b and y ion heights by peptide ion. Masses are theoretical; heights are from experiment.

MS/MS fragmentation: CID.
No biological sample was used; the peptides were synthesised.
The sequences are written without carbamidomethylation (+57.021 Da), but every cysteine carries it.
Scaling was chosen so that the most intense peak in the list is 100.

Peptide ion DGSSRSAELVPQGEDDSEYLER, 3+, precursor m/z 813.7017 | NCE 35
moz=252.114; intensity=0.1; ann=b5(2+)
moz=260.088; intensity=0.1; ann=b3
moz=304.162; intensity=0.9; ann=y2
moz=331.149; intensity=0.2; ann=b7(2+)
moz=347.120; intensity=0.3; ann=b4
moz=355.179; intensity=2.0; ann=y5(2+)
moz=395.670; intensity=0.3; ann=b8(2+)
moz=417.246; intensity=1.1; ann=y3
moz=452.212; intensity=5.8; ann=b9(2+)
moz=456.209; intensity=1.2; ann=y7(2+)
moz=501.746; intensity=8.8; ann=b10(2+)
moz=503.221; intensity=1.0; ann=b5
moz=550.273; intensity=1.3; ann=b11(2+)
moz=578.244; intensity=0.8; ann=y9(2+)
moz=580.309; intensity=1.8; ann=y4
moz=590.253; intensity=0.8; ann=b6
moz=606.754; intensity=1.5; ann=y10(2+)
moz=614.302; intensity=9.6; ann=b12(2+)
moz=661.290; intensity=1.2; ann=b7
moz=670.784; intensity=11.6; ann=y11(2+)
moz=707.334; intensity=1.8; ann=b14(2+)
moz=709.352; intensity=1.7; ann=y5
moz=719.310; intensity=100.0; ann=y12(2+)
moz=764.847; intensity=4.1; ann=b15(2+)
moz=768.844; intensity=7.9; ann=y13(2+)
moz=790.333; intensity=6.9; ann=b8
moz=796.384; intensity=16.7; ann=y6
moz=822.361; intensity=5.9; ann=b16(2+)
moz=825.386; intensity=0.4; ann=y14(2+)
moz=903.417; intensity=11.9; ann=b9
moz=911.411; intensity=2.3; ann=y7
moz=925.426; intensity=1.2; ann=y16(2+)
moz=930.398; intensity=2.7; ann=b18(2+)
moz=1002.485; intensity=43.9; ann=b10
moz=1011.930; intensity=3.7; ann=b19(2+)
moz=1026.438; intensity=3.5; ann=y8
moz=1046.993; intensity=0.5; ann=y18(2+)
moz=1068.472; intensity=1.7; ann=b20(2+)
moz=1090.509; intensity=1.2; ann=y19(2+)
moz=1099.538; intensity=0.5; ann=b11
moz=1132.993; intensity=3.4; ann=b21(2+)
moz=1155.480; intensity=1.3; ann=y9
moz=1162.536; intensity=0.1; ann=y21(2+)
moz=1212.501; intensity=2.5; ann=y10
moz=1227.596; intensity=19.2; ann=b12
moz=1284.618; intensity=0.3; ann=b13
moz=1340.560; intensity=1.5; ann=y11
moz=1413.661; intensity=0.1; ann=b14
moz=1437.613; intensity=11.3; ann=y12
moz=1536.681; intensity=0.1; ann=y13
moz=1936.877; intensity=0.1; ann=y17

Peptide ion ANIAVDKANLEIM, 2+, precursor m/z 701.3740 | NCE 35
moz=263.142; intensity=16.0; ann=y2
moz=299.171; intensity=5.1; ann=b3
moz=370.208; intensity=5.1; ann=b4
moz=392.185; intensity=4.1; ann=y3
moz=392.222; intensity=4.1; ann=b8(2+)
moz=449.243; intensity=0.3; ann=b9(2+)
moz=467.239; intensity=1.1; ann=y8(2+)
moz=469.277; intensity=10.2; ann=b5
moz=505.269; intensity=6.3; ann=y4
moz=516.773; intensity=1.1; ann=y9(2+)
moz=552.292; intensity=4.9; ann=y10(2+)
moz=570.306; intensity=66.3; ann=b11(2+)
moz=584.304; intensity=4.7; ann=b6
moz=608.834; intensity=3.8; ann=y11(2+)
moz=619.312; intensity=13.7; ann=y5
moz=626.848; intensity=100.0; ann=b12(2+)
moz=690.349; intensity=1.8; ann=y6
moz=712.399; intensity=4.2; ann=b7
moz=783.436; intensity=4.6; ann=b8
moz=818.444; intensity=4.4; ann=y7
moz=897.479; intensity=9.9; ann=b9
moz=933.471; intensity=18.3; ann=y8
moz=1010.563; intensity=24.5; ann=b10
moz=1032.539; intensity=9.7; ann=y9
moz=1103.577; intensity=9.8; ann=y10
moz=1139.605; intensity=59.4; ann=b11
moz=1216.661; intensity=1.1; ann=y11
moz=1252.690; intensity=2.6; ann=b12

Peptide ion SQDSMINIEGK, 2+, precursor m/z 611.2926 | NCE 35
moz=204.134; intensity=5.8; ann=y2
moz=216.098; intensity=17.3; ann=b2
moz=280.656; intensity=0.2; ann=y5(2+)
moz=331.125; intensity=11.3; ann=b3
moz=333.177; intensity=14.2; ann=y3
moz=337.198; intensity=0.2; ann=y6(2+)
moz=418.157; intensity=6.0; ann=b4
moz=446.234; intensity=12.6; ann=y8(2+)
moz=446.261; intensity=12.6; ann=y4
moz=549.197; intensity=13.2; ann=b5
moz=560.304; intensity=41.2; ann=y5
moz=567.777; intensity=2.4; ann=y10(2+)
moz=662.281; intensity=12.5; ann=b6
moz=673.388; intensity=43.5; ann=y6
moz=776.324; intensity=5.9; ann=b7
moz=804.428; intensity=18.9; ann=y7
moz=889.408; intensity=13.5; ann=b8
moz=891.460; intensity=31.2; ann=y8
moz=1006.487; intensity=100.0; ann=y9
moz=1018.451; intensity=15.7; ann=b9
moz=1075.472; intensity=2.5; ann=b10

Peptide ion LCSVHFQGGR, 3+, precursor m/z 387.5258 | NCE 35
moz=145.085; intensity=0.1; ann=y3(2+)
moz=175.119; intensity=0.4; ann=y1
moz=209.114; intensity=0.1; ann=y4(2+)
moz=232.140; intensity=0.2; ann=y2
moz=274.122; intensity=12.3; ann=b2
moz=282.648; intensity=3.9; ann=y5(2+)
moz=289.162; intensity=3.6; ann=y3
moz=299.144; intensity=2.9; ann=b5(2+)
moz=351.178; intensity=25.0; ann=y6(2+)
moz=361.154; intensity=0.9; ann=b3
moz=372.679; intensity=1.9; ann=b6(2+)
moz=400.712; intensity=4.1; ann=y7(2+)
moz=417.220; intensity=4.1; ann=y4
moz=436.708; intensity=1.3; ann=b7(2+)
moz=444.228; intensity=100.0; ann=y8(2+)
moz=460.222; intensity=0.4; ann=b4
moz=465.219; intensity=0.1; ann=b8(2+)
moz=493.729; intensity=0.1; ann=b9(2+)
moz=524.243; intensity=41.0; ann=y9(2+)
moz=564.289; intensity=5.5; ann=y5
moz=597.281; intensity=2.2; ann=b5
moz=701.348; intensity=1.5; ann=y6
moz=744.350; intensity=0.1; ann=b6
moz=800.416; intensity=0.1; ann=y7
moz=872.408; intensity=0.1; ann=b7
moz=887.448; intensity=0.1; ann=y8

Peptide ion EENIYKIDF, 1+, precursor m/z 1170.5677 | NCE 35
moz=373.135; intensity=3.3; ann=b3
moz=394.197; intensity=0.2; ann=y3
moz=486.219; intensity=8.4; ann=b4
moz=522.292; intensity=15.4; ann=y4
moz=649.283; intensity=18.6; ann=b5
moz=685.356; intensity=18.7; ann=y5
moz=777.378; intensity=7.5; ann=b6
moz=798.440; intensity=2.9; ann=y6
moz=890.462; intensity=100.0; ann=b7
moz=912.483; intensity=10.0; ann=y7
moz=1005.489; intensity=61.8; ann=b8
moz=1041.525; intensity=3.4; ann=y8

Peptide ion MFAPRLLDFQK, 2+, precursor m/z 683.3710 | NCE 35
moz=275.171; intensity=2.8; ann=y2
moz=279.116; intensity=5.8; ann=b2
moz=302.157; intensity=0.2; ann=b5(2+)
moz=350.153; intensity=7.9; ann=b3
moz=382.221; intensity=0.8; ann=y6(2+)
moz=415.241; intensity=1.6; ann=b7(2+)
moz=422.240; intensity=43.2; ann=y3
moz=447.206; intensity=0.6; ann=b4
moz=460.272; intensity=0.6; ann=y7(2+)
moz=472.755; intensity=1.4; ann=b8(2+)
moz=508.798; intensity=15.7; ann=y8(2+)
moz=537.267; intensity=8.8; ann=y4
moz=544.317; intensity=14.4; ann=y9(2+)
moz=546.289; intensity=2.5; ann=b9(2+)
moz=603.307; intensity=4.9; ann=b5
moz=610.318; intensity=6.3; ann=b10(2+)
moz=617.851; intensity=8.8; ann=y10(2+)
moz=716.391; intensity=2.7; ann=b6
moz=763.435; intensity=3.3; ann=y6
moz=829.475; intensity=13.2; ann=b7
moz=919.536; intensity=1.2; ann=y7
moz=944.502; intensity=100.0; ann=b8
moz=1016.589; intensity=16.1; ann=y8
moz=1087.626; intensity=8.8; ann=y9
moz=1091.571; intensity=18.9; ann=b9
moz=1219.629; intensity=30.7; ann=b10
moz=1234.694; intensity=2.0; ann=y10

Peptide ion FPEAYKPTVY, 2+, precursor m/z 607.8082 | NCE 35
moz=182.081; intensity=7.6; ann=y1
moz=245.128; intensity=13.0; ann=b2
moz=281.150; intensity=4.7; ann=y2
moz=374.171; intensity=11.2; ann=b3
moz=382.197; intensity=2.2; ann=y3
moz=417.213; intensity=5.6; ann=b7(2+)
moz=421.226; intensity=0.4; ann=y7(2+)
moz=445.208; intensity=11.2; ann=b4
moz=467.737; intensity=1.4; ann=b8(2+)
moz=479.250; intensity=15.5; ann=y4
moz=485.748; intensity=0.9; ann=y8(2+)
moz=517.271; intensity=34.3; ann=b9(2+)
moz=534.274; intensity=100.0; ann=y9(2+)
moz=736.366; intensity=11.5; ann=b6
moz=770.408; intensity=24.3; ann=y6
moz=833.419; intensity=0.9; ann=b7
moz=841.445; intensity=21.9; ann=y7
moz=934.467; intensity=7.5; ann=b8
moz=970.488; intensity=29.6; ann=y8
moz=1033.535; intensity=27.2; ann=b9
moz=1067.541; intensity=2.5; ann=y9

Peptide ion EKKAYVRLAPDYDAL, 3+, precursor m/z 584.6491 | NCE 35
moz=203.139; intensity=4.1; ann=y2
moz=229.142; intensity=0.1; ann=b4(2+)
moz=258.145; intensity=0.1; ann=b2
moz=318.166; intensity=0.9; ann=y3
moz=360.208; intensity=0.1; ann=b6(2+)
moz=386.240; intensity=0.1; ann=b3
moz=438.259; intensity=0.5; ann=b7(2+)
moz=457.277; intensity=0.2; ann=b4
moz=481.229; intensity=1.2; ann=y4
moz=494.801; intensity=0.5; ann=b8(2+)
moz=517.269; intensity=19.0; ann=y9(2+)
moz=530.319; intensity=14.5; ann=b9(2+)
moz=566.803; intensity=1.5; ann=y10(2+)
moz=578.846; intensity=0.1; ann=b10(2+)
moz=596.256; intensity=0.1; ann=y5
moz=620.340; intensity=0.1; ann=b5
moz=636.359; intensity=7.8; ann=b11(2+)
moz=648.335; intensity=0.1; ann=y11(2+)
moz=683.854; intensity=0.2; ann=y12(2+)
moz=693.309; intensity=3.5; ann=y6
moz=717.891; intensity=11.8; ann=b12(2+)
moz=747.901; intensity=0.5; ann=y13(2+)
moz=764.346; intensity=0.2; ann=y7
moz=775.404; intensity=79.3; ann=b13(2+)
moz=810.923; intensity=100.0; ann=b14(2+)
moz=875.510; intensity=0.1; ann=b7
moz=877.430; intensity=0.2; ann=y8
moz=988.594; intensity=0.1; ann=b8
moz=1033.531; intensity=0.1; ann=y9
moz=1059.631; intensity=0.3; ann=b9

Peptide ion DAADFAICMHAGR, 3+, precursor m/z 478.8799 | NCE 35
moz=175.119; intensity=0.1; ann=y1
moz=187.071; intensity=11.4; ann=b2
moz=220.622; intensity=0.2; ann=y4(2+)
moz=232.140; intensity=0.1; ann=y2
moz=258.108; intensity=6.0; ann=b3
moz=286.142; intensity=0.5; ann=y5(2+)
moz=303.178; intensity=0.2; ann=y3
moz=366.157; intensity=6.4; ann=y6(2+)
moz=373.135; intensity=5.9; ann=b4
moz=422.699; intensity=14.4; ann=y7(2+)
moz=458.218; intensity=18.7; ann=y8(2+)
moz=520.204; intensity=4.1; ann=b5
moz=531.752; intensity=34.4; ann=y9(2+)
moz=566.731; intensity=0.1; ann=b10(2+)
moz=571.277; intensity=0.5; ann=y5
moz=589.266; intensity=37.3; ann=y10(2+)
moz=591.241; intensity=3.1; ann=b6
moz=602.250; intensity=0.1; ann=b11(2+)
moz=624.784; intensity=100.0; ann=y11(2+)
moz=660.303; intensity=0.7; ann=y12(2+)
moz=704.325; intensity=1.4; ann=b7
moz=731.308; intensity=0.4; ann=y6
moz=844.392; intensity=0.2; ann=y7
moz=864.356; intensity=0.1; ann=b8
moz=915.429; intensity=0.1; ann=y8
moz=995.396; intensity=0.1; ann=b9

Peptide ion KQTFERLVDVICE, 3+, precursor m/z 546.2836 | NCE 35
moz=257.161; intensity=0.1; ann=b2
moz=308.091; intensity=36.5; ann=y2
moz=358.208; intensity=0.1; ann=b3
moz=421.175; intensity=5.2; ann=y3
moz=452.256; intensity=0.4; ann=b7(2+)
moz=501.790; intensity=4.0; ann=b8(2+)
moz=502.266; intensity=2.8; ann=y8(2+)
moz=505.277; intensity=0.2; ann=b4
moz=520.244; intensity=1.3; ann=y4
moz=559.304; intensity=2.0; ann=b9(2+)
moz=566.787; intensity=0.2; ann=y9(2+)
moz=608.838; intensity=15.4; ann=b10(2+)
moz=634.320; intensity=0.1; ann=b5
moz=635.271; intensity=1.8; ann=y5
moz=640.321; intensity=0.1; ann=y10(2+)
moz=665.380; intensity=100.0; ann=b11(2+)
moz=690.845; intensity=0.1; ann=y11(2+)
moz=734.339; intensity=0.3; ann=y6
moz=745.395; intensity=86.7; ann=b12(2+)
moz=754.874; intensity=0.4; ann=y12(2+)
moz=790.421; intensity=0.1; ann=b6
moz=847.423; intensity=0.2; ann=y7
moz=903.505; intensity=0.1; ann=b7
moz=1002.573; intensity=0.1; ann=b8
moz=1003.524; intensity=0.1; ann=y8
moz=1117.600; intensity=0.1; ann=b9
moz=1216.668; intensity=0.1; ann=b10

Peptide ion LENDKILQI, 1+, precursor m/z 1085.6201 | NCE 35
moz=357.177; intensity=1.9; ann=b3
moz=472.204; intensity=11.8; ann=b4
moz=486.329; intensity=0.2; ann=y4
moz=600.299; intensity=16.8; ann=b5
moz=614.424; intensity=5.1; ann=y5
moz=713.383; intensity=81.3; ann=b6
moz=729.451; intensity=2.6; ann=y6
moz=826.467; intensity=84.0; ann=b7
moz=843.493; intensity=13.7; ann=y7
moz=954.525; intensity=100.0; ann=b8
moz=972.536; intensity=4.9; ann=y8